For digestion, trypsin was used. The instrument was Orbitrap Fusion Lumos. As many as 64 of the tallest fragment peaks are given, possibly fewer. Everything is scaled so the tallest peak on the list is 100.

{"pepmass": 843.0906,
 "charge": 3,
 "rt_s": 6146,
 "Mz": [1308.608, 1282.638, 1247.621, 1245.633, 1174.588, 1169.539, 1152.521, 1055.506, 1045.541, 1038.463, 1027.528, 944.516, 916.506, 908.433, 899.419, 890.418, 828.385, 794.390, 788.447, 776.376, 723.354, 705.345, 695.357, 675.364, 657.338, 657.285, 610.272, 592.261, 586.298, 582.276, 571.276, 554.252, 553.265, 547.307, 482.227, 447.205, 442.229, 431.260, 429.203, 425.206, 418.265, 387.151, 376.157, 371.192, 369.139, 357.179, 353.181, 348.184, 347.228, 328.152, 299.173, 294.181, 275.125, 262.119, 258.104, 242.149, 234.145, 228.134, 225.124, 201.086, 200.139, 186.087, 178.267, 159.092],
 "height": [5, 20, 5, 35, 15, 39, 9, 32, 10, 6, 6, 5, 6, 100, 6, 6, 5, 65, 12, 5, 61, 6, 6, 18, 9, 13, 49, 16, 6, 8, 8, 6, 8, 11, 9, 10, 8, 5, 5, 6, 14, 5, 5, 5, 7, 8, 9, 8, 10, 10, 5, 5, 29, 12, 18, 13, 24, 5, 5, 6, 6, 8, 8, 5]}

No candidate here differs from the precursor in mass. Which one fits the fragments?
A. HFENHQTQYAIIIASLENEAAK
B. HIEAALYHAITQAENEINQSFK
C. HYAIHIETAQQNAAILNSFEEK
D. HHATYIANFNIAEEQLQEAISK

Option: D; peptide: HHATYIANFNIAEEQLQEAISK. b and y ions matched: 2 for A, 1 for B, 0 for C and 19 for D.

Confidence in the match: 99%
Fragment annotation:
- int(AN), 186.09
- int(NI-CO), 200.14
- int(AE), 201.09
- int(NI), 228.13
- y2, 234.15
- int(QL), 242.15
- int(NF), 262.12
- b2, 275.13
- b3-H2O, 328.15
- y3, 347.23
- b6-H2O^2, 353.18
- int(EEQ-H2O), 369.14
- int(EQL), 371.19
- int(EEQ), 387.15
- y4, 418.27
- b4-H2O, 429.20
- int(LQEA), 442.23
- b4, 447.21
- y5, 547.31
- a5, 582.28
- b5-H2O, 592.26
- b5, 610.27
- y6, 675.36
- a6, 695.36
- b6-H2O, 705.35
- b6, 723.35
- b7-H2O, 776.38
- y7, 788.45
- b7, 794.39
- b8-H2O, 890.42
- b8, 908.43
- y8, 916.51
- y9-H2O, 1027.53
- b9-NH3, 1038.46
- y9, 1045.54
- b9, 1055.51
- b10-NH3, 1152.52
- b10, 1169.54
- y10, 1174.59
- y11, 1245.63
- b11, 1282.64